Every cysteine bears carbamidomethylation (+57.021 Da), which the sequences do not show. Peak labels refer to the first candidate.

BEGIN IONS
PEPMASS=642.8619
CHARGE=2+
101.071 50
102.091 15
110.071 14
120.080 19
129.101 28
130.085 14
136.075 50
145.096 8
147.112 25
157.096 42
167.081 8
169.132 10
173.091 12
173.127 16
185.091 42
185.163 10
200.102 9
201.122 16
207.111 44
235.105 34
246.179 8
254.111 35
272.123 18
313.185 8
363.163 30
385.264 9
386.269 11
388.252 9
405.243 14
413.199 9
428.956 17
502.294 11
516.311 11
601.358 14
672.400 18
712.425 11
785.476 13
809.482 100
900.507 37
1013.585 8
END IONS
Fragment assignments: y_1 = 147.11; y_2 = 246.18; y_4 = 388.25; y_5 = 502.29; y_6 = 601.36; y_7 = 672.40; y_8 = 785.48; y_9 = 900.51; y_10 = 1013.59; b_2 = 185.09; b_3 = 272.12; y_1-H2O = 129.10; y_1-NH3 = 130.09; b_2-H2O = 167.08; b_3-H2O = 254.11; a_2 = 157.10; int. PSLD = 413.20
Proposed sequence: SPSLDLAVNAAVK (confident)
Calculated mass: 1283.7085 Da
Precursor error: +0.6 ppm
Neutral mass: 1283.709 Da
Residues whose order the peaks leave open: S1-P2

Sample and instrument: The specimen is from Saccharomycopsis capsularis. Conditions of this sample: strain: CBS7262; material: cells; treatment: sporulation conditions; medium: YM agar; time: 24 days at 25°C. Proteolysis was carried out with trypsin. The data come from Q Exactive. Fragments with a clear isotope pattern were recalculated as singly charged ions.